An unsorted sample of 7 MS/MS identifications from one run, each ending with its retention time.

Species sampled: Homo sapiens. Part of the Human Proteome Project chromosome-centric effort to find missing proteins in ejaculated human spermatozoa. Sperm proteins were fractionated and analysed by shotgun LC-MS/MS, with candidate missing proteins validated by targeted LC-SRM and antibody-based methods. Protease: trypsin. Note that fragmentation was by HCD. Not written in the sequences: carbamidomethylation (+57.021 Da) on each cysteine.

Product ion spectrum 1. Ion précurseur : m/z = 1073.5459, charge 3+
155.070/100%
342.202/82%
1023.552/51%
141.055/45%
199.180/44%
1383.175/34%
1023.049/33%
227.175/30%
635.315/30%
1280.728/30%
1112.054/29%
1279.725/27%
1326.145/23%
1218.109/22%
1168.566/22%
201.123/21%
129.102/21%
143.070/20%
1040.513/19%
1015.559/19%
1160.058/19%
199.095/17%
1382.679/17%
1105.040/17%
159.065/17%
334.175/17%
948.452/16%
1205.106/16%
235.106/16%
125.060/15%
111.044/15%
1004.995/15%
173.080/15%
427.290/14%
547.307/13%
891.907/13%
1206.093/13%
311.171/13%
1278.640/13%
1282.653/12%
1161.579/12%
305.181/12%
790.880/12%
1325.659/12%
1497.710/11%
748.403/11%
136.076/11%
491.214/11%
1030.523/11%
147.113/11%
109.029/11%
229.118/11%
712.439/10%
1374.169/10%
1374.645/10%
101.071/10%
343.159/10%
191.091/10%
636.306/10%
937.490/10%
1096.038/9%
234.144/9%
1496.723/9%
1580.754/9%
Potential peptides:
- ILDINSQVQQALLSDTSNPAYREDIEASK, probability 0.99
Ion assignments: 101.071: imm. Q; 129.102: y1-H2O; 136.076: imm. Y; 147.113: y1; 199.180: a2; 227.175: b2; 234.144: y2; 305.181: y3; 342.202: b3; 343.159: DIN internal; 547.307: y5; 790.880: y14^2; 891.907: y16^2; 948.452: y17^2; 1004.995: y18^2; 1040.513: y19^2; 1096.038: y20-NH3^2; 1160.058: y21-NH3^2; 1168.566: y21^2; 1218.109: y22^2; 1278.640: y11; 1325.659: y24^2; 1374.169: y25-NH3^2; 1382.679: y25^2; 1383.175: y25^2 M+1; 1496.723: y27^2; 1580.754: y14
Retention time: 95.8 min

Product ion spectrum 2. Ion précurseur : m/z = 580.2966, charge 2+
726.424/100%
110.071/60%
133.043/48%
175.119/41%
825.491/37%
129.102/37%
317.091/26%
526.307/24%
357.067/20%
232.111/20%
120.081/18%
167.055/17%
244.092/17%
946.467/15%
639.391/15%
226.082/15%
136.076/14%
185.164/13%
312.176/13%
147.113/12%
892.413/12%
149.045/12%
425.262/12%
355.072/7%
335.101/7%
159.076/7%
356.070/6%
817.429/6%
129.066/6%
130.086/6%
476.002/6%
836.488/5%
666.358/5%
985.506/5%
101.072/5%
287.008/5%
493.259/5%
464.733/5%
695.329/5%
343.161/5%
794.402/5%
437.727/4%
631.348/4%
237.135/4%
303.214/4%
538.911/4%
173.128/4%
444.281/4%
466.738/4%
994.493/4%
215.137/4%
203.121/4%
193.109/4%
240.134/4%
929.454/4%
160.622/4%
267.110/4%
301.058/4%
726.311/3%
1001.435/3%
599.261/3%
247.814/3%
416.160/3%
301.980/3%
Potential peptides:
- SSCVSLTLHR, probability 0.99
Ion assignments: 110.071: imm. H; 133.043: imm. C(cam); 175.119: y1; 215.137: LT internal; 312.176: y2; 317.091: b3-H2O; 335.101: b3; 416.160: b4-H2O; 425.262: y3; 493.259: y8^2; 526.307: y4; 639.391: y5; 726.424: y6; 825.491: y7
Retention time: 50.9 min

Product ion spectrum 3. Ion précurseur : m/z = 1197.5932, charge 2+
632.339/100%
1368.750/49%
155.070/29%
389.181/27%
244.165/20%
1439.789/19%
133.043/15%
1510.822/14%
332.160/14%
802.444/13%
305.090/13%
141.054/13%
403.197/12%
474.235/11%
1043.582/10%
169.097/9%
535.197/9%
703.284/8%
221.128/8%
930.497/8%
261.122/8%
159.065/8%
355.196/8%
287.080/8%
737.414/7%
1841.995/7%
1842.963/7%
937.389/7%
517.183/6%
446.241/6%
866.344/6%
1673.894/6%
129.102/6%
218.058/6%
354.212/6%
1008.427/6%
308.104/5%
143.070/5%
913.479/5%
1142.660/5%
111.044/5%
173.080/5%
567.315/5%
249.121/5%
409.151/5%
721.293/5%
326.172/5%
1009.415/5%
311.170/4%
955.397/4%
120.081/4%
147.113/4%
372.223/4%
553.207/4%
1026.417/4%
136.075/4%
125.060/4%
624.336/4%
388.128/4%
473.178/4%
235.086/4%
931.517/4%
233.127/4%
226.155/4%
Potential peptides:
- TFCGSPAYAAPEVLQGIPYQPK, probability 0.99
Ion assignments: 120.081: imm. F; 129.102: y1-H2O; 133.043: imm. C(cam); 136.075: imm. Y; 147.113: y1; 169.097: PA internal; 218.058: CG internal; 221.128: a2; 226.155: y2-H2O; 233.127: PY-CO internal; 244.165: y2; 249.121: b2; 261.122: PY internal; 287.080: CGS-H2O internal; 305.090: CGS internal; 308.104: FC internal; 326.172: PEV internal; 332.160: PAY internal; 354.212: y3-H2O; 355.196: y3-NH3; 372.223: y3; 389.181: PYQ internal; 403.197: PAYA internal; 409.151: b3; 474.235: PAYAA internal; 535.197: b5-H2O; 553.207: b5; 567.315: PEVLQ internal; 624.336: PEVLQG internal; 632.339: y5; 703.284: b7-H2O; 721.293: b7; 802.444: y7; 866.344: b8-H2O; 913.479: y8-NH3; 930.497: y8; 937.389: b9-H2O; 955.397: b9; 1008.427: b10-H2O; 1026.417: b10; 1043.582: y9; 1142.660: y10; 1368.750: y12; 1439.789: y13; 1510.822: y14; 1673.894: y15; 1841.995: y17
Retention time: 95.6 min

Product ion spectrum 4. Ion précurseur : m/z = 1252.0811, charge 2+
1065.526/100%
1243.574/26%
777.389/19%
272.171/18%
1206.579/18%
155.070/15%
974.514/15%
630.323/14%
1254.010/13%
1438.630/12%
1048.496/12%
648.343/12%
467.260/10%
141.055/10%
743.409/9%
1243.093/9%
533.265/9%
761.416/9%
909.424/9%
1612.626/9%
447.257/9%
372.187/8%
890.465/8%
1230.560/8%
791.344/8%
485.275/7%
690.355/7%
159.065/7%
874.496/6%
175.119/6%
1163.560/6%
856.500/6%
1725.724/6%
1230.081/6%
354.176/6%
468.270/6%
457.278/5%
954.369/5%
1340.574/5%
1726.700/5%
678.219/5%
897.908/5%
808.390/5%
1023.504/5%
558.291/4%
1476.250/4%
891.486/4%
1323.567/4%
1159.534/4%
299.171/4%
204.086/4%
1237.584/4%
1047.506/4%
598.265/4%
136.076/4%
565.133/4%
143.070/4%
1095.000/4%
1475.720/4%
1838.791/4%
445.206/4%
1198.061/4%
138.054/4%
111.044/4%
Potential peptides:
- SVQGLYLLCECDGTVCYGRPR, probability 0.99
Ion assignments: 136.076: imm. Y; 175.119: y1; 272.171: y2; 299.171: QGL internal; 354.176: b4-H2O; 372.187: b4; 447.257: GLYL internal; 457.278: a5; 467.260: b5-H2O; 468.270: y4-NH3; 485.275: b5; 630.323: b6-H2O; 648.343: b6; 743.409: b7-H2O; 761.416: b7; 808.390: y6; 856.500: b8-H2O; 874.496: b8; 1047.506: y9-H2O; 1048.496: y9-NH3; 1065.526: y9; 1095.000: y18^2; 1163.560: b10; 1243.093: precursor-H2O^2; 1243.574: precursor-NH3^2; 1323.567: y11-NH3; 1340.574: y11; 1438.630: b12; 1612.626: y13-NH3; 1725.724: y14-NH3; 1838.791: b16-NH3
Retention time: 90.9 min

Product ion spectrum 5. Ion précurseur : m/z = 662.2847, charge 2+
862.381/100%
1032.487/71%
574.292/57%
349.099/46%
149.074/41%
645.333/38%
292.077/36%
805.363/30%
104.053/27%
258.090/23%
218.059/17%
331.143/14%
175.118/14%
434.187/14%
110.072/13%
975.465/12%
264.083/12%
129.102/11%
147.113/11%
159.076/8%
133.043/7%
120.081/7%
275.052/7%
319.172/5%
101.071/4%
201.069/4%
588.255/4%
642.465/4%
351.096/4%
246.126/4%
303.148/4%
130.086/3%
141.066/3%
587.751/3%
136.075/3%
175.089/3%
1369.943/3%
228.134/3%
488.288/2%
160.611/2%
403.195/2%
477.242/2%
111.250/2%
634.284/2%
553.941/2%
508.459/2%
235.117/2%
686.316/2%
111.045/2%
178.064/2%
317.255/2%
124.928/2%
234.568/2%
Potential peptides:
- MCGLGCAPSAGSR, probability 0.99
Ion assignments: 104.053: imm. M; 133.043: imm. C(cam); 141.066: SA-H2O internal; 159.076: SA internal; 175.118: y1; 218.059: CG internal; 228.134: GLG internal; 264.083: a2; 292.077: b2; 319.172: y3; 331.143: CGL internal; 349.099: b3; 477.242: y5; 574.292: y6; 587.751: y12-H2O^2; 588.255: y12-H2O^2 M+1; 645.333: y7; 805.363: y8; 862.381: y9; 975.465: y10; 1032.487: y11
Retention time: 47.1 min

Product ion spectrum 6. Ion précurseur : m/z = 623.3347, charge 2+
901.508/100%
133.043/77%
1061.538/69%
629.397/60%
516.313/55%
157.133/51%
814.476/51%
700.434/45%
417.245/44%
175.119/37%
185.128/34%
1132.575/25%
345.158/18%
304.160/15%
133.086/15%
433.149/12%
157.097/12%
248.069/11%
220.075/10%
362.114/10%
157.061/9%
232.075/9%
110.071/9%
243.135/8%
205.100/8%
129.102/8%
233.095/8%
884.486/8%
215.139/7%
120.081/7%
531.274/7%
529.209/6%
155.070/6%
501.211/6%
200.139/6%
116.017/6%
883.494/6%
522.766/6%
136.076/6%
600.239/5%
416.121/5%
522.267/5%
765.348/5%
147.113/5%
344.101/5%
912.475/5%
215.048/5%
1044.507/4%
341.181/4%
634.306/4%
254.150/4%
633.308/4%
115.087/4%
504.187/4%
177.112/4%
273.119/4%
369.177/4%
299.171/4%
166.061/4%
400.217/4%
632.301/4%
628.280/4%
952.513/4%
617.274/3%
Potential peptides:
- LACSNALVLER, probability 0.99
Ion assignments: 133.043: imm. C(cam); 157.133: a2; 175.119: y1; 185.128: b2; 215.139: LE-CO internal; 220.075: CS-CO internal; 232.075: AC internal; 243.135: LE internal; 248.069: CS internal; 273.119: SNA internal; 299.171: NAL internal; 304.160: y2; 344.101: CSN-H2O internal; 345.158: b3; 362.114: CSN internal; 400.217: y3-NH3; 417.245: y3; 433.149: ACSN internal; 516.313: y4; 522.267: y9-H2O^2; 522.766: y9-H2O^2 M+1; 529.209: b5-NH3; 531.274: y9^2; 600.239: b6-NH3; 617.274: b6; 629.397: y5; 700.434: y6; 814.476: y7; 883.494: y8-H2O; 884.486: y8-NH3; 901.508: y8; 1044.507: y9-NH3; 1061.538: y9; 1132.575: y10
Retention time: 70.0 min

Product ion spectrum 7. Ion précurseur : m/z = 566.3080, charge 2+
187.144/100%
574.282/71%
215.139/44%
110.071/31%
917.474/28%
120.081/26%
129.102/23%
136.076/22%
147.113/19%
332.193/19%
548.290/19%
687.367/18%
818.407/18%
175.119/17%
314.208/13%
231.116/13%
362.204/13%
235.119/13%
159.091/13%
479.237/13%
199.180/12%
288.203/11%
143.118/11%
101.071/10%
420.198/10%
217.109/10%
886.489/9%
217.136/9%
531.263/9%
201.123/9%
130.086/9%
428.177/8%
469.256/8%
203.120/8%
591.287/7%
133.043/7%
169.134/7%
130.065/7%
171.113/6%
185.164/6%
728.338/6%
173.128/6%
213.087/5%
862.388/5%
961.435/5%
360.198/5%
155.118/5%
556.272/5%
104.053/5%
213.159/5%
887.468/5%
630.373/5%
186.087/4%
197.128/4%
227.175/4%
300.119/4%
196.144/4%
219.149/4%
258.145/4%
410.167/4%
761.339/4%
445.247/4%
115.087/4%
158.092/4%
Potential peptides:
- TIVMIPDSQK, probability 0.99
Ion assignments: 101.071: imm. Q; 104.053: imm. M; 129.102: y1-H2O; 130.086: y1-NH3; 147.113: y1; 185.164: IV-CO internal; 187.144: a2; 197.128: b2-H2O; 203.120: VM-CO internal; 213.087: PD internal; 213.159: IV internal; 215.139: b2; 231.116: VM internal; 258.145: y2-NH3; 300.119: PDS internal; 314.208: b3; 362.204: y3; 428.177: PDSQ internal; 445.247: b4; 556.272: y5-H2O; 574.282: y5; 687.367: y6; 818.407: y7; 917.474: y8
Retention time: 70.0 min